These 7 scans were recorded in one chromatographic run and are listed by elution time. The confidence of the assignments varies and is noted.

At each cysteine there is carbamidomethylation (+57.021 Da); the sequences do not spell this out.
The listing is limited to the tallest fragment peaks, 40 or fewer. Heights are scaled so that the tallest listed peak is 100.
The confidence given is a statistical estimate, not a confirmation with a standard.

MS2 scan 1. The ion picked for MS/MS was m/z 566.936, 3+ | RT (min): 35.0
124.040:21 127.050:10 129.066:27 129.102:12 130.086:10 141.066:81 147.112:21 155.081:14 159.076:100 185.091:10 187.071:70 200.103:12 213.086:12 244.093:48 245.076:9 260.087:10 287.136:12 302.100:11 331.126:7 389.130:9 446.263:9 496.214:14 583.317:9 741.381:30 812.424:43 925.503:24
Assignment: GEGAASGDELASAHEAVK
ID confidence: 90%
Also possible: n/a
Cleavages seen: 8 of 17
Observed mass: 1697.786 Da
Ions assigned: 159.076 (a2); 187.071 (b2); 244.093 (b3); 812.424 (y8); 741.381 (y7); 129.066 (internal GA); 925.503 (y9); 147.112 (y1); 287.136 (internal GAAS); 129.102 (y1-18); 200.103 (internal GAA); 302.100 (internal GDE); 130.086 (y1-17); 260.087 (internal SGD); 245.076 (internal DE); 389.130 (internal SGDE); 446.263 (y4); 583.317 (y5); 331.126 (internal ASGD)

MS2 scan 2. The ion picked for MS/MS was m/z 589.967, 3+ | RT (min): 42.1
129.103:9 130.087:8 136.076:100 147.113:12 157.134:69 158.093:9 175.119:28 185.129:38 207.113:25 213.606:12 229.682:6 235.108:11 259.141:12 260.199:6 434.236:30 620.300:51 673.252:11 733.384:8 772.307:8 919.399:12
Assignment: IAYATREETLGESATR
ID confidence: 90%
Also possible: n/a
Cleavages seen: 5 of 15
Observed mass: 1766.879 Da
Ions assigned: 136.076 (imm(Y)); 157.134 (a2); 620.300 (y6); 185.129 (b2); 434.236 (y4); 175.119 (y1); 207.113 (internal AY-28); 259.141 (y2-17); 235.108 (internal AY); 158.093 (y1-17); 733.384 (y7)

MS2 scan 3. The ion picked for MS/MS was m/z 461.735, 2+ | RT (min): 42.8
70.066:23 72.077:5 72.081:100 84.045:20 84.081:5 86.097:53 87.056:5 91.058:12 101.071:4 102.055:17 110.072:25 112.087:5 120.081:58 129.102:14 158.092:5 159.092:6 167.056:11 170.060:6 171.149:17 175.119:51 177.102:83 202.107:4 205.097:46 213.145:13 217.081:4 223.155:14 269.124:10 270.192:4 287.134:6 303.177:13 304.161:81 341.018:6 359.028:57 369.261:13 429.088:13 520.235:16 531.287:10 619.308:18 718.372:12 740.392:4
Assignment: GFVVTDER
ID confidence: 99%
Also possible: n/a
Cleavages seen: 5 of 7
Observed mass: 921.455 Da
Ions assigned: 72.081 (imm(V)); 177.102 (a2); 304.161 (b3); 120.081 (imm(F)); 175.119 (y1); 205.097 (b2); 84.045 (imm(E-18)); 619.308 (b6); 102.055 (imm(E)); 520.235 (y4); 718.372 (y6); 287.134 (y2-17); 112.087 (imm(R-17)); 158.092 (y1-17); 217.081 (internal TD)

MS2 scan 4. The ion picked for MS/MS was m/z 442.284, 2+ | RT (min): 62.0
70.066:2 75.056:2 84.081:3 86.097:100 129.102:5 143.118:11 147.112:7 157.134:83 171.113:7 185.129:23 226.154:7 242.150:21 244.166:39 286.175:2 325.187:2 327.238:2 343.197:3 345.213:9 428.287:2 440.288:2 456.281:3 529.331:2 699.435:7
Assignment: ALGIALTPK
ID confidence: 99%
Also possible: n/a
Cleavages seen: 6 of 8
Observed mass: 882.553 Da
Ions assigned: 86.097 (imm(L/I)); 157.134 (a2); 244.166 (y2); 185.129 (b2); 242.150 (b3); 143.118 (internal LG-28); 345.213 (y3); 147.112 (y1); 699.435 (y7); 226.154 (y2-18); 171.113 (internal LG); 129.102 (y1-18); 84.081 (imm(K-17)); 70.066 (imm(P)); 529.331 (y5); 286.175 (internal ALT); 440.288 (y4-18)

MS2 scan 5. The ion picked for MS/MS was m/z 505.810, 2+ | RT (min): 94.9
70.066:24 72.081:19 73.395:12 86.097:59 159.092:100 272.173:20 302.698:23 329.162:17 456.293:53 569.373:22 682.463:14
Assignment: AAWLLPIAR
ID confidence: 90%
Also possible: n/a
Cleavages seen: 3 of 8
Observed mass: 1009.605 Da
Ions assigned: 159.092 (imm(W)); 86.097 (imm(L/I)); 456.293 (y4); 70.066 (imm(P)); 569.373 (y5); 329.162 (b3); 682.463 (y6)

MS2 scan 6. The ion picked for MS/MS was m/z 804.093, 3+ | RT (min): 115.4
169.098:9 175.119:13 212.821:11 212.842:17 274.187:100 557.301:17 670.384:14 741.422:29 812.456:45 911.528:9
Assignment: GDMLGQLRPAM(ox)AELVAALPADVR
ID confidence: 45%
Also possible: GDM(ox)LGQLRPAMAELVAALPADVR 45%
The site of the modification is ambiguous.
Observed mass: 2409.257 Da
Ions assigned (best match): 274.187 (y2); 812.456 (y8); 741.422 (y7); 557.301 (y5); 670.384 (y6); 175.119 (y1); 911.528 (y9); 169.098 (internal PA)

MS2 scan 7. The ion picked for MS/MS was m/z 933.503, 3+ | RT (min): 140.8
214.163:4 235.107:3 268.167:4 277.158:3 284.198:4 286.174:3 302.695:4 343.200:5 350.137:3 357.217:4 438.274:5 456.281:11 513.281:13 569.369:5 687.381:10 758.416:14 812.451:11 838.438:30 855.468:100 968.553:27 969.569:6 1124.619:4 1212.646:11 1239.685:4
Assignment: VALTALQDLATDLYADGVIPASTRPLN
ID confidence: 90%
Also possible: n/a
Cleavages seen: 11 of 26
Observed mass: 2797.487 Da
Ions assigned: 855.468 (y8); 838.438 (y8-17); 968.553 (y9); 758.416 (y7); 513.281 (internal PASTR); 812.451 (b8); 1212.646 (b12); 456.281 (b5); 687.381 (y6); 569.369 (b6); 343.200 (y3); 438.274 (b5-18); 268.167 (internal ALT-18); 1239.685 (y12); 284.198 (b3); 286.174 (internal ALT); 235.107 (internal YA); 350.137 (internal YAD)

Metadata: Taxonomy: Microbacterium sp. LEw-1055. Sample details: strain: Viu22. Enzyme: trypsin. Acquisition was done on Q Exactive HF.